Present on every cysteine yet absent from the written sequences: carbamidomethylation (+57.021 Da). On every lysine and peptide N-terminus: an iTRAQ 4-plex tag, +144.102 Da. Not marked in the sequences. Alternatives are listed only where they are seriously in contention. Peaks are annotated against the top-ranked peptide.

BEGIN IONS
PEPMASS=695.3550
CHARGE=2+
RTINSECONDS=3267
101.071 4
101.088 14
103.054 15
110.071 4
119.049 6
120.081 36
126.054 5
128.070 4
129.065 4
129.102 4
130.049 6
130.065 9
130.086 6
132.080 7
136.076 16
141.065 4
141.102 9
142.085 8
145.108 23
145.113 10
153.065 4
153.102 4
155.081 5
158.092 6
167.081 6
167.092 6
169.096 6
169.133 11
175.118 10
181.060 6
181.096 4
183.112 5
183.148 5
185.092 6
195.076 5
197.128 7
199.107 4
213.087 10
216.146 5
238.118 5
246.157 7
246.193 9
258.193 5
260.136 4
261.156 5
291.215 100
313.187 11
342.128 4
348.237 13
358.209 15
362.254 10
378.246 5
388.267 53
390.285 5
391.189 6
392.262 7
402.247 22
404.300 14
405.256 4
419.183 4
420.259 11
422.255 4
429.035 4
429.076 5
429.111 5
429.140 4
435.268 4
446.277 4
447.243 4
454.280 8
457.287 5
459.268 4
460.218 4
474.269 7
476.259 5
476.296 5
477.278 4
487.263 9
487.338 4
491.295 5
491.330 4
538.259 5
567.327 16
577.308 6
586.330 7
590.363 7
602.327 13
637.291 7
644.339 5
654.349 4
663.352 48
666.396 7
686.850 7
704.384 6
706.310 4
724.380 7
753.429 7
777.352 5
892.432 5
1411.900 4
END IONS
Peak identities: 291.215 is y1, 120.081 is Imm-F, 402.247 is y2-H2O, 567.327 is y3, 420.259 is y2, 753.429 is y5, 666.396 is y4, 637.291 is b4, 686.850 is precursor-NH3^2, 391.189 is a2, 538.259 is a3, 419.183 is b2, 706.310 is b5-H2O
Rank 1: NCFASVFEK - 99%
Modifications: only the fixed ones | Chemical formula: C57[13C]6H96N14[15N]2O17S | Calculated monoisotopic mass: 1388.7002 Da | Mass error: -3.4 ppm | Share of listed intensity explained: 26% | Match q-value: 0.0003 | Protein: Actin-related protein 2/3 complex subunit 2 (ARPC2, O15144) | Taxon: Homo sapiens | Precursor neutral mass: 1388.695 Da | Stretches of unproven order: N1-C2, F3-A4

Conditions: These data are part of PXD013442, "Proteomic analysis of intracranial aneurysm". Organism of origin: Homo sapiens. Recorded for this sample: material: brain vessel tissue; groups in itraq mix: control and three intracranial aneurysm subgroups (pooled). The proteins had been digested by trypsin. The fragmentation method was HCD, and the measurements were made on LTQ Orbitrap.